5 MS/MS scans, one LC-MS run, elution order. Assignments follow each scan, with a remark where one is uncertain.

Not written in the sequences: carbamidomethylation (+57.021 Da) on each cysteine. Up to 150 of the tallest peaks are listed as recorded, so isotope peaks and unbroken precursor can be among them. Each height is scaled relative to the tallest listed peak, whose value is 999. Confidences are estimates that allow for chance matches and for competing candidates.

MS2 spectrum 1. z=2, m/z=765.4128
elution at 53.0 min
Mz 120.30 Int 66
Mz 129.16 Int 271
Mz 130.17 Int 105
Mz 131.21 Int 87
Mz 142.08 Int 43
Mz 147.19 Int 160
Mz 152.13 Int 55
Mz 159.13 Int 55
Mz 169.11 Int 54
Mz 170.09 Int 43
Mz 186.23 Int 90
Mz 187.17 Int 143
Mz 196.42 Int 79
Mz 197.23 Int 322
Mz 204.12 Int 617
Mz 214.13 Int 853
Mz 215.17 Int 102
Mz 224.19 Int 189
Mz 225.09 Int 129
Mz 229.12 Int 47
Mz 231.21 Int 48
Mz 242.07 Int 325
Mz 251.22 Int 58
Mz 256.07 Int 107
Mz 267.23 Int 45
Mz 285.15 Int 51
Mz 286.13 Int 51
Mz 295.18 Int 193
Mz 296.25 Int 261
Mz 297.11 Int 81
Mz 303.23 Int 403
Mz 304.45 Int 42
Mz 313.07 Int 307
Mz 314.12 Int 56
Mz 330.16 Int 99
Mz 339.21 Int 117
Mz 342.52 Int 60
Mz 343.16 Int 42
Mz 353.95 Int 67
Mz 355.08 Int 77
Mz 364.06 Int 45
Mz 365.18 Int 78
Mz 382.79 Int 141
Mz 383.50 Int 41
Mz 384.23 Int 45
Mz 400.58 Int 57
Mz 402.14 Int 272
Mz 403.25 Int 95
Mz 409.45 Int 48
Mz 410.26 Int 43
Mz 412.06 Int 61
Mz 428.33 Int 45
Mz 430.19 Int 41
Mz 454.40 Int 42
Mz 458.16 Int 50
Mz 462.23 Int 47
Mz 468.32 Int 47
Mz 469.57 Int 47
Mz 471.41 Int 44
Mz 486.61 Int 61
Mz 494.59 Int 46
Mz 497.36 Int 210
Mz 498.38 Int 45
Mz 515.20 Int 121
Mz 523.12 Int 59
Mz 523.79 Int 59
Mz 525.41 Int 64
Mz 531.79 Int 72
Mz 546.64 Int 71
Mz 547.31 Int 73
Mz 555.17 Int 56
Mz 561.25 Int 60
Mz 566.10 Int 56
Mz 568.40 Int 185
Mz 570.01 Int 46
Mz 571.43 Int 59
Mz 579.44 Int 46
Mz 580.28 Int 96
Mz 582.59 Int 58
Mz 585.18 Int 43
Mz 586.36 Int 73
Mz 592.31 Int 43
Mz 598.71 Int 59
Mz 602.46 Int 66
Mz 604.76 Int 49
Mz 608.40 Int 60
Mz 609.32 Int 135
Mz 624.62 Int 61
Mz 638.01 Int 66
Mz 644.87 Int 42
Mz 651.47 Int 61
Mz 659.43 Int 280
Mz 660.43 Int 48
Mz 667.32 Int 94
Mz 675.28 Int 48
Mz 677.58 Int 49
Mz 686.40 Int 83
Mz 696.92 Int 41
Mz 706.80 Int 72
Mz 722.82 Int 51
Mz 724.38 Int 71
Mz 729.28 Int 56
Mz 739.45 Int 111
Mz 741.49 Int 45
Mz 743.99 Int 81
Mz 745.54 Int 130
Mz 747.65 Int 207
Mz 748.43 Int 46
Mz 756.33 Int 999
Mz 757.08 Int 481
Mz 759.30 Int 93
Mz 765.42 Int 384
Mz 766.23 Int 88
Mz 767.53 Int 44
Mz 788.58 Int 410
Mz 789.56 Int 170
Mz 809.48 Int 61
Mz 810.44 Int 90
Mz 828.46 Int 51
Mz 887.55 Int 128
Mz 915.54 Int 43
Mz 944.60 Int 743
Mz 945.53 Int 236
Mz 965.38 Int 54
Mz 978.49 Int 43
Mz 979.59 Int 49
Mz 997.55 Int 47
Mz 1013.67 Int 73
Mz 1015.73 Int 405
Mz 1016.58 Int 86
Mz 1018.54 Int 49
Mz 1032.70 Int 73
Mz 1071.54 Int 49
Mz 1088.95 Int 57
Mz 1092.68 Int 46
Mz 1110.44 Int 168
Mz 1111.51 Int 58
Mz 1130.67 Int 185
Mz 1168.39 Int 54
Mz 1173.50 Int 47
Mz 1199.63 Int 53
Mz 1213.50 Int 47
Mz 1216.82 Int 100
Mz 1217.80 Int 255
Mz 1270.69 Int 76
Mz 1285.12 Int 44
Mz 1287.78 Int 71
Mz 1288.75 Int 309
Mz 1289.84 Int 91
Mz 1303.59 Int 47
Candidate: QIASN[Deamidated]AGVEGSIVVGK [confident]
Explained peaks: 129.16 is y(1)-H2O | 147.19 is y(1) | 186.23 is y(2)-H2O | 187.17 is y(2)-NH3 | 204.12 is y(2) | 214.13 is a(2) | 224.19 is b(2)-H2O | 242.07 is b(2) | 295.18 is b(3)-H2O | 296.25 is b(3)-NH3 | 303.23 is y(3) | 313.07 is b(3) | 402.14 is y(4) | 403.25 is y(4) 13C | 497.36 is b(5)-H2O or y(5)-H2O | 515.20 is b(5) or y(5) | 568.40 is b(6)-H2O | 586.36 is b(6) | 602.46 is y(6) | 609.32 is y(13)++ | 659.43 is y(7) | 660.43 is y(7) 13C | 724.38 is b(8)-H2O | 756.33 is precursor-H2O++ | 788.58 is y(8) | 789.56 is y(8) 13C | 887.55 is y(9) | 944.60 is y(10) | 945.53 is y(10) 13C | 1015.73 is y(11) | 1016.58 is y(11) 13C | 1130.67 is y(12) | 1217.80 is y(13) | 1270.69 is y(14)-H2O | 1288.75 is y(14) | 1289.84 is y(14) 13C

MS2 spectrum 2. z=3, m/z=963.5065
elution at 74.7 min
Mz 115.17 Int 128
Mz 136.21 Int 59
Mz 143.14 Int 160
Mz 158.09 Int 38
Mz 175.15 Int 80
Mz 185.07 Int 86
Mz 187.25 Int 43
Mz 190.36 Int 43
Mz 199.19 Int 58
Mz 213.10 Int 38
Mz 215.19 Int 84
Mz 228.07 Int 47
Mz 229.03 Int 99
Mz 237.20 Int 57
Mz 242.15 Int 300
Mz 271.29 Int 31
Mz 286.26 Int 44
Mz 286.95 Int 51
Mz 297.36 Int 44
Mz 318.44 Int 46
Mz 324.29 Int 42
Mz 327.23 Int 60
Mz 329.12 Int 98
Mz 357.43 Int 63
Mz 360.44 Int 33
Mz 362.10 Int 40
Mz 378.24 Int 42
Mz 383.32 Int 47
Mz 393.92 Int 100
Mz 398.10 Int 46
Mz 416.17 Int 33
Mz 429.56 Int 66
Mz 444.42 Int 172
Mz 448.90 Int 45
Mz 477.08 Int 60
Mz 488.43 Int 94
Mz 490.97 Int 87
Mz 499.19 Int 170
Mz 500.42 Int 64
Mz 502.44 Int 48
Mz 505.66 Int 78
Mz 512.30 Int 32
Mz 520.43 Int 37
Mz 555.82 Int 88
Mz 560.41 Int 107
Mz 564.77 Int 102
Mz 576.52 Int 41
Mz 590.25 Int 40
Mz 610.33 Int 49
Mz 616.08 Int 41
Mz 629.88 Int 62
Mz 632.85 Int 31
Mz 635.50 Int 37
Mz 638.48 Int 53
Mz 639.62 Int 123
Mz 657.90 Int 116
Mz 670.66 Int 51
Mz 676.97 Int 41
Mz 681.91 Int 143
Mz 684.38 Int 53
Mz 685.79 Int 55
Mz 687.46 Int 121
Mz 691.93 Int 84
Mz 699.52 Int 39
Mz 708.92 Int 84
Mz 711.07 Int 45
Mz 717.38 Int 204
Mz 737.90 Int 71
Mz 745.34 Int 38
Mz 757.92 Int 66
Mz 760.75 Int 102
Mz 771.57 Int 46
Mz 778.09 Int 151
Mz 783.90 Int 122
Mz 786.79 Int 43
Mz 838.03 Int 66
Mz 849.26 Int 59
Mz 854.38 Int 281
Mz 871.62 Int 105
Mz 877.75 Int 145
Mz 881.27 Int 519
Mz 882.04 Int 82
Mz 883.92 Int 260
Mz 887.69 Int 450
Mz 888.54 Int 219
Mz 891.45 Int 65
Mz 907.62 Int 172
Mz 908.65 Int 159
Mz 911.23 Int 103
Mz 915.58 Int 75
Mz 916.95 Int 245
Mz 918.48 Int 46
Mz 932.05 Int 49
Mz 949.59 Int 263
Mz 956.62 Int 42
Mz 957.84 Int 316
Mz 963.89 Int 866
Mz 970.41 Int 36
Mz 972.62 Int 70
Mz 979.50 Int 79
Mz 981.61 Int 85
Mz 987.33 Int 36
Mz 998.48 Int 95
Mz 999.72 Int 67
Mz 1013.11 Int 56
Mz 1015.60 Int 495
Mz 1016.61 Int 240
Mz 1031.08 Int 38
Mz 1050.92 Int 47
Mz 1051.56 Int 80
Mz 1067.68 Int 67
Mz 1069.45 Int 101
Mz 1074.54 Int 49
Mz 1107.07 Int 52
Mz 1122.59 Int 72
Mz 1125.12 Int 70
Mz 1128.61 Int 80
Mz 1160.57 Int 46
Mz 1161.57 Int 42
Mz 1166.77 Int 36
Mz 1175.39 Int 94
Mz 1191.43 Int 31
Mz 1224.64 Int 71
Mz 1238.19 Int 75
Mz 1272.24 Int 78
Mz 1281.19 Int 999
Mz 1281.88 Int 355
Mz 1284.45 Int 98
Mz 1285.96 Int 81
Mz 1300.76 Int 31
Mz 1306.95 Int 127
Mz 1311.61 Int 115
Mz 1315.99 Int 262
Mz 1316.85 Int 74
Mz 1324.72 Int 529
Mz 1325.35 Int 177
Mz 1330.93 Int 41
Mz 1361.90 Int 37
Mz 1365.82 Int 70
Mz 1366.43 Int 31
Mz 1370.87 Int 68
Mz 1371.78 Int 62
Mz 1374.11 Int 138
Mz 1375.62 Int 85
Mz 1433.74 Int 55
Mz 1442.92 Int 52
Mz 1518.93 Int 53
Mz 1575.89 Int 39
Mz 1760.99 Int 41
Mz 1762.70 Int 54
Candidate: [Carbamyl]-VVSPDTFERPIYAGNAIQTVQAGAGKR [probable]
Explained peaks: 115.17 is a(1) | 136.21 is imm. Y | 143.14 is b(1) | 175.15 is y(1) | 242.15 is b(2) | 286.26 is y(2)-NH3 | 329.12 is b(3) | 393.92 is y(8)++ | 444.42 is y(9)++ | 488.43 is y(5) | 564.77 is y(11)++ | 687.46 is y(7) | 854.38 is y(24)+++ | 881.27 is b(16)++ | 887.69 is y(9) | 888.54 is y(9) 13C | 918.48 is b(8) | 957.84 is precursor-H2O+++ | 998.48 is y(10)-NH3 | 1015.60 is y(10) | 1016.61 is y(10) 13C | 1074.54 is b(9) | 1128.61 is y(11) | 1370.87 is y(14) | 1371.78 is y(14) 13C | 1374.11 is y(26)++ | 1518.93 is b(13) | 1575.89 is b(14) | 1760.99 is b(16)

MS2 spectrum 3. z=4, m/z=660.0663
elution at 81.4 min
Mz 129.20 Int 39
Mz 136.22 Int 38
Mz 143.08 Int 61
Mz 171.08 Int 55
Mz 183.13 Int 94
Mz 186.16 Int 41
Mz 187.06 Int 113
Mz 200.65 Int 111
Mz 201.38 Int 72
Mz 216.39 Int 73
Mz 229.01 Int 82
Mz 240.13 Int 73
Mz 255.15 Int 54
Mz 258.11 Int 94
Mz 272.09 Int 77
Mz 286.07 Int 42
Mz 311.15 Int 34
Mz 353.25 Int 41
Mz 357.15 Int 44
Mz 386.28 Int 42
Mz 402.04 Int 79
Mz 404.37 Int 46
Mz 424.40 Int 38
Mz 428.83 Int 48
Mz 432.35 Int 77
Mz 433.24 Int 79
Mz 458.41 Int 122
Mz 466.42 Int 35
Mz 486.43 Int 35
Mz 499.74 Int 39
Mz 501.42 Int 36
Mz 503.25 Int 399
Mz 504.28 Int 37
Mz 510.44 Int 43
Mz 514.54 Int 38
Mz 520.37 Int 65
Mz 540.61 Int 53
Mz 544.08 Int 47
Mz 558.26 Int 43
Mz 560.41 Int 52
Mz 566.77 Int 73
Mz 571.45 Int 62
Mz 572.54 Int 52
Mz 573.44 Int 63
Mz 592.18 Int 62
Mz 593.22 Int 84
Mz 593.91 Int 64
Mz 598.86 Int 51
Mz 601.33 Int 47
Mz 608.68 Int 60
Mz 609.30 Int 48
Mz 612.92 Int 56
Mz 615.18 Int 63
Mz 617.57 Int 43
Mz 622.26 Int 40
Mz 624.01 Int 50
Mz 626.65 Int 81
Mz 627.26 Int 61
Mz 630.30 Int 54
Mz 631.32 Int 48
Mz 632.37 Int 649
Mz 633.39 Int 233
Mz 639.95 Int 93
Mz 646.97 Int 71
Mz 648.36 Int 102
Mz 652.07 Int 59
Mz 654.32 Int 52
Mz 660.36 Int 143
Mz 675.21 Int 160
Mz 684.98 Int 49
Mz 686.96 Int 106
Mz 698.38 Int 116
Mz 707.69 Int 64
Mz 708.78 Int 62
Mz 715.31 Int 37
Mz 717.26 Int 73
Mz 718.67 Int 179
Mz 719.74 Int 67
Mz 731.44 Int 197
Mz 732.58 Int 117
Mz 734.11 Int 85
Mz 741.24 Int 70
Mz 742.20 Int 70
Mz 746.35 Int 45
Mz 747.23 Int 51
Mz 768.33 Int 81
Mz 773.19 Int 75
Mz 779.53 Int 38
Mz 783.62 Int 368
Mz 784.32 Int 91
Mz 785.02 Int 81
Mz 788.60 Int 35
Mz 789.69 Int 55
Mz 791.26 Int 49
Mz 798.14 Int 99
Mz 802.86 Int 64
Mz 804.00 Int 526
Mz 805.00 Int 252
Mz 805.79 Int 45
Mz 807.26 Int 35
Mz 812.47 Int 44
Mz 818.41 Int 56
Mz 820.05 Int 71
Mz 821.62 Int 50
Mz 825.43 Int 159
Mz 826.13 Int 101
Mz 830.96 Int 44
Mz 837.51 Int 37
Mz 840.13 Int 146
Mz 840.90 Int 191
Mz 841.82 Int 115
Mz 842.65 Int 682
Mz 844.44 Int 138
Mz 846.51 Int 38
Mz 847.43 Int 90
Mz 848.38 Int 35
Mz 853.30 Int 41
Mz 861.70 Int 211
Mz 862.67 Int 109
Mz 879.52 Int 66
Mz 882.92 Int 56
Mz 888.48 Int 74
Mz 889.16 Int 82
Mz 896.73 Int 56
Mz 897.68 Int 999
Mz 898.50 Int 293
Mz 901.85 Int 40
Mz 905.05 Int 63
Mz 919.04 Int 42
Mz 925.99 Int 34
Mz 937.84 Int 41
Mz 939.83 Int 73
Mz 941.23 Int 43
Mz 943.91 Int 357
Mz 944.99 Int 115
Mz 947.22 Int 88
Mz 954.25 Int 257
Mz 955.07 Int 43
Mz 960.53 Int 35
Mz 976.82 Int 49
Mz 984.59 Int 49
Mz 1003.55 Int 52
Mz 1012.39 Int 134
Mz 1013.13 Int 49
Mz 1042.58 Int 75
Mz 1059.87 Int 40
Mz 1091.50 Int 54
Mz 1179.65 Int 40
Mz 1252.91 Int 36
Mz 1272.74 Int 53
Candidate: IN[Deamidated]GLDTHYMYRDVVDIVEACPR [probable]
Explained peaks: 229.01 is b(2) | 258.11 is a(3) | 432.35 is y(3) | 458.41 is b(8)++ | 503.25 is y(4) | 504.28 is y(4) 13C | 632.37 is y(5) | 633.39 is y(5) 13C | 731.44 is y(6) | 732.58 is y(6) 13C | 785.02 is y(19)+++ | 804.00 is y(20)+++ | 840.13 is b(14)++ | 844.44 is y(7) | 897.68 is b(15)++ | 943.91 is y(15)++ | 954.25 is b(16)++ | 1012.39 is y(16)++ | 1272.74 is y(11)

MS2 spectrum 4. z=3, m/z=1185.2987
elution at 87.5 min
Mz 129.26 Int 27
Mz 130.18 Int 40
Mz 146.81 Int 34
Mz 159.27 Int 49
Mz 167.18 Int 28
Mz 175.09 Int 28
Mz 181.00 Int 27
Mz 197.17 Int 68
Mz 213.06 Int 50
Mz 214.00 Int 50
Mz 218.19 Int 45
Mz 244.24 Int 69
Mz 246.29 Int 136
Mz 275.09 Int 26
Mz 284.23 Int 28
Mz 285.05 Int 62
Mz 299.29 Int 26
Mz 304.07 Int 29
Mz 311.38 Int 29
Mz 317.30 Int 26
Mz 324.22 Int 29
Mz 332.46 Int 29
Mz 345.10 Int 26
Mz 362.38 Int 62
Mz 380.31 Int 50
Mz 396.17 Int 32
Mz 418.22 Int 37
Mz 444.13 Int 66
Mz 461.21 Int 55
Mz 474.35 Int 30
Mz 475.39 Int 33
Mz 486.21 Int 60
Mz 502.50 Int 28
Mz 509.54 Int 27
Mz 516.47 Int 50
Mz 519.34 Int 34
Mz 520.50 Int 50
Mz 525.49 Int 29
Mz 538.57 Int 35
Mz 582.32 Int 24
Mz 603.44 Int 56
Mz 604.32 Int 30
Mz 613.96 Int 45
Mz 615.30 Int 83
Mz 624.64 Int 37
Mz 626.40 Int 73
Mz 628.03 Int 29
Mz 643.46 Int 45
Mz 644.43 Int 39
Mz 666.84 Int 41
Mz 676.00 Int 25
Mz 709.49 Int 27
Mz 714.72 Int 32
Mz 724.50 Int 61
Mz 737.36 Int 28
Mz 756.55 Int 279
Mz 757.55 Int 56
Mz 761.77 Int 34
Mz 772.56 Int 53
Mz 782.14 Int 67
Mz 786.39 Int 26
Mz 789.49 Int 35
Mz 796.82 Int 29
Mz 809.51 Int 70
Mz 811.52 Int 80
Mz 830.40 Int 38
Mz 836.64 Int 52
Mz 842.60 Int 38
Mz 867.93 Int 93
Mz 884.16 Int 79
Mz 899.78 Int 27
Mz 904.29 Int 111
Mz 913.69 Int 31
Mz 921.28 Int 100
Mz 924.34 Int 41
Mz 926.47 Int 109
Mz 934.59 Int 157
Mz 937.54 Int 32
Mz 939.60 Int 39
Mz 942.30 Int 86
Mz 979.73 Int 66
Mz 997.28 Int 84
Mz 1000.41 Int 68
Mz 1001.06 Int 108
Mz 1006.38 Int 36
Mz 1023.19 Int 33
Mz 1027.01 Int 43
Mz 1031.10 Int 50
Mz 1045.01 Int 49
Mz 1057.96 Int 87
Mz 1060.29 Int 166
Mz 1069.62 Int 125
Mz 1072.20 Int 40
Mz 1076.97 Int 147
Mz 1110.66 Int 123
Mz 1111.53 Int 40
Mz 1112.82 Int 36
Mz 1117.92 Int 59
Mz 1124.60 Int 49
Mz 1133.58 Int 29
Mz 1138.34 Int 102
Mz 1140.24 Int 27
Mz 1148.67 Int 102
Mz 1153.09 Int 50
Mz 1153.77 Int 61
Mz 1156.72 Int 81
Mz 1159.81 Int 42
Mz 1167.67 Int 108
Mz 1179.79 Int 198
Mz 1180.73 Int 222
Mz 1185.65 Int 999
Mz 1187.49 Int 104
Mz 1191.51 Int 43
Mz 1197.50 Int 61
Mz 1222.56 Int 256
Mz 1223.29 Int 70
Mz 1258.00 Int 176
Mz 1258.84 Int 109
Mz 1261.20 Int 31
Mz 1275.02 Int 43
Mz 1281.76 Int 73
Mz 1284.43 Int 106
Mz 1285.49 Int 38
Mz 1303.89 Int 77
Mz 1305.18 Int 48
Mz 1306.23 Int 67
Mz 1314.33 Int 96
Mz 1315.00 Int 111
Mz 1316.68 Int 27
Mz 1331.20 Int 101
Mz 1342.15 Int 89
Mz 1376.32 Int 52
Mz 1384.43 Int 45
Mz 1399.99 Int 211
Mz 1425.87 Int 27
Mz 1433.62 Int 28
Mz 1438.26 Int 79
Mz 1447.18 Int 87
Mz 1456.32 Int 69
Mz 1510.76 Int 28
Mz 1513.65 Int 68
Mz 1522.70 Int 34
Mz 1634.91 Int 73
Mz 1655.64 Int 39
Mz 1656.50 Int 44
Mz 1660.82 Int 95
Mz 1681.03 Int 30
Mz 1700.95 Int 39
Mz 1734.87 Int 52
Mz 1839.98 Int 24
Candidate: HGFTSLLAVIAPNLPCKPNTLMFNKVTIN[Deamidated]DAR [unlikely]; or HGFTSLLAVIAPNLPCKPNTLMFN[Deamidated]KVTINDAR [unlikely]; or HGFTSLLAVIAPNLPCKPN[Deamidated]TLMFNKVTINDAR [unlikely]
Explained peaks for the leading candidate: 167.18 is a(2) | 175.09 is y(1) | 246.29 is y(2) | 324.22 is b(3)-H2O | 516.47 is y(9)++ | 520.50 is b(10)++ | 643.46 is b(6) | 756.55 is b(7) | 757.55 is b(7) 13C | 789.49 is y(7) | 867.93 is y(15)++ | 926.47 is b(9) | 1110.66 is b(11) | 1111.53 is b(11) 13C | 1222.56 is y(21)++ | 1258.00 is y(22)++ | 1315.00 is y(23)++ | 1399.99 is y(25)++ | 1456.32 is y(26)++ | 1734.87 is y(15)

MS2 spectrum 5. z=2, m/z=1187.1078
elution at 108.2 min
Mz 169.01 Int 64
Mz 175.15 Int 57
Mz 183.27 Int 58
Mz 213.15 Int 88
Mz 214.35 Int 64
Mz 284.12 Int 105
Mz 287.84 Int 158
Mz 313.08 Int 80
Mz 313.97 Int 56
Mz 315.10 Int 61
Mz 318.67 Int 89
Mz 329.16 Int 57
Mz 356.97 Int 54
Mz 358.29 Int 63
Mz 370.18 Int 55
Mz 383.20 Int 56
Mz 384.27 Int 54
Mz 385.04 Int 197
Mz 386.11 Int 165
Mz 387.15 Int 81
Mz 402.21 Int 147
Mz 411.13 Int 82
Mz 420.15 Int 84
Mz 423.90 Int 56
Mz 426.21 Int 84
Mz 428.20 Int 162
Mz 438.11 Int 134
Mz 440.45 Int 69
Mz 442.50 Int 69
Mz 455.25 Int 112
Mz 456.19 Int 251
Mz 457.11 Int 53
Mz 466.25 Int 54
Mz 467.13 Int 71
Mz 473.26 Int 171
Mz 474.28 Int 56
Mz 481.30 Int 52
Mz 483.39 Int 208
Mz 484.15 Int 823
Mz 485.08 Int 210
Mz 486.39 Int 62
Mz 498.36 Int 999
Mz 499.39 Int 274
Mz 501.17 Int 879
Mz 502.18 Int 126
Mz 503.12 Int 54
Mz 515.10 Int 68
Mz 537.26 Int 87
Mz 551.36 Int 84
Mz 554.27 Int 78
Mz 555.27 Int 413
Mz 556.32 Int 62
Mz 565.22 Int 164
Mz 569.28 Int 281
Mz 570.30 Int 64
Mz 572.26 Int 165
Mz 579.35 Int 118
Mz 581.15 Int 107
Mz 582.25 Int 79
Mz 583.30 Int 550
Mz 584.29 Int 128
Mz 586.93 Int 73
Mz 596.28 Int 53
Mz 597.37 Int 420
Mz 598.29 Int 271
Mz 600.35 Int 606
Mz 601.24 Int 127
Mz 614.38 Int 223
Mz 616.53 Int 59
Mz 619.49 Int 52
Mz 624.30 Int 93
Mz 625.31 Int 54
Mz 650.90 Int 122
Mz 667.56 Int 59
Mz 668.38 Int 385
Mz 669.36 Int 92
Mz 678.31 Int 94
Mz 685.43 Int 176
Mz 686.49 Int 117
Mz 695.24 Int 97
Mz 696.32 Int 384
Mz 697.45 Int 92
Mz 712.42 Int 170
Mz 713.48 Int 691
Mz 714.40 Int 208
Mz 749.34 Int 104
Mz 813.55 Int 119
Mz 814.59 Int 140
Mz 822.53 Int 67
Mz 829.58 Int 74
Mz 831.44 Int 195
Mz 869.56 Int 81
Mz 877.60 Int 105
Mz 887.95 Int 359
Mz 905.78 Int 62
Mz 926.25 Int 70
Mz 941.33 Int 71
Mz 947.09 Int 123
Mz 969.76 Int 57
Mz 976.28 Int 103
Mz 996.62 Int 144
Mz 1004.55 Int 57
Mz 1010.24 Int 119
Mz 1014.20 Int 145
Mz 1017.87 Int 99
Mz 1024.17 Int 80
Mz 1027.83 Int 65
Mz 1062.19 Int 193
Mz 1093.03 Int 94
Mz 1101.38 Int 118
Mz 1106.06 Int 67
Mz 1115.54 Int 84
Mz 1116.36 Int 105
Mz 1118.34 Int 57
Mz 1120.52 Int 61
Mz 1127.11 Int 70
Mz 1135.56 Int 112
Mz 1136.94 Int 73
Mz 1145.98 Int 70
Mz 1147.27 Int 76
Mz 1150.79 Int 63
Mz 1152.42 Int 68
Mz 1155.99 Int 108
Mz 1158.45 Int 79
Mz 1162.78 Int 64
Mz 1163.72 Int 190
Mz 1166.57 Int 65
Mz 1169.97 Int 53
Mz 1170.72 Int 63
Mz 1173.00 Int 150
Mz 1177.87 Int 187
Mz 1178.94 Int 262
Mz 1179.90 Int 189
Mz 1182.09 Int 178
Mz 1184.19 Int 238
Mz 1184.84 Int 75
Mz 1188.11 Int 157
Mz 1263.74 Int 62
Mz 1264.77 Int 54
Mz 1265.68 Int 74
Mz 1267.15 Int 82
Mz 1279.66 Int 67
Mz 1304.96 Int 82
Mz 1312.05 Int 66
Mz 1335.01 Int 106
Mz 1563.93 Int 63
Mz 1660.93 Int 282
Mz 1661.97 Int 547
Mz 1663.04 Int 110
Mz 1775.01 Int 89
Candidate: N[Deamidated]GDNVVLPGTAATWYTDVPLLR [likely]; or NGDN[Deamidated]VVLPGTAATWYTDVPLLR [unlikely]
Explained peaks for the leading candidate: 175.15 is y(1) | 385.04 is b(4)-NH3 | 402.21 is b(4) | 473.26 is a(5) | 481.30 is y(4)-NH3 | 483.39 is b(5)-H2O | 484.15 is b(5)-NH3 | 485.08 is b(5)-NH3 13C | 498.36 is y(4) | 499.39 is y(4) 13C | 501.17 is b(5) | 502.18 is b(5) 13C | 572.26 is a(6) | 583.30 is b(6)-NH3 | 584.29 is b(6)-NH3 13C | 597.37 is y(5) | 600.35 is b(6) | 601.24 is b(6) 13C | 685.43 is a(7) | 696.32 is b(7)-NH3 | 697.45 is b(7)-NH3 13C | 712.42 is y(6) | 713.48 is b(7) | 714.40 is b(7) 13C | 813.55 is y(7) | 887.95 is y(16)++ | 1101.38 is y(20)++ | 1162.78 is y(9) | 1263.74 is y(10) | 1264.77 is y(10) 13C | 1335.01 is y(11) | 1563.93 is y(14) | 1660.93 is y(15) | 1661.97 is b(16) | 1663.04 is b(16) 13C

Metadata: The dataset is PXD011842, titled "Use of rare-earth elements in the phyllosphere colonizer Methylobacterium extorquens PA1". The sample was prepared from Methylorubrum extorquens PA1. Cells lysed in 8 M urea by sonication, reduced with TCEP, alkylated with iodoacetamide, trypsin-digested, C18-desalted; nanoLC on a 50 cm EASY-Spray C18 column, Orbitrap Fusion DDA top-speed with HCD and ion-trap MS2. Sample conditions: strain: PA1; material: bacterial cells. Proteolysis was carried out with trypsin. Setup: Orbitrap Fusion, HCD. Fragments were measured at unit resolution, so match them within 0.5 m/z.